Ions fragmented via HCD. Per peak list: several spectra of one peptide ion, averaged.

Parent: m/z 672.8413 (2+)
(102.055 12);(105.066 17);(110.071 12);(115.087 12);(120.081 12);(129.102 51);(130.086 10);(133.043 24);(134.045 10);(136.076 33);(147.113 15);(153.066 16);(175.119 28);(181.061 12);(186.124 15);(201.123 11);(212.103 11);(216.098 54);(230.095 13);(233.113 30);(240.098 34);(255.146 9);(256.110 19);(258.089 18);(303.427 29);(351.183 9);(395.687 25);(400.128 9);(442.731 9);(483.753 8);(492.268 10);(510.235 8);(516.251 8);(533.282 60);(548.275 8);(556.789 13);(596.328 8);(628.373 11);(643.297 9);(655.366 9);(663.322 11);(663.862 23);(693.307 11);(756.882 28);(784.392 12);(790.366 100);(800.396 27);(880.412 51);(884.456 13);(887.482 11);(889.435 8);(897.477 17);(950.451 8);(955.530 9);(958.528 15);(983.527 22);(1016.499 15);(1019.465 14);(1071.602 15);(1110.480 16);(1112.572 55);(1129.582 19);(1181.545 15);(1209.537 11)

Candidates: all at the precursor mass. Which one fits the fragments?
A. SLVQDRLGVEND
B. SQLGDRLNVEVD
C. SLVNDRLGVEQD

Answer: B (SQLGDRLNVEVD).

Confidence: very high
Peaks accounted for: 134.05: y1, 233.11: y2, 1016.50: y9, 1129.58: y10, 216.10: b2, 884.46: b8, 442.73: b8^2+, 983.53: b9, 492.27: b9^2+, 1112.57: b10, 556.79: b10^2+, 483.75: b9-17^2+, 548.28: b10-17^2+, 955.53: a9, 102.06: immonium E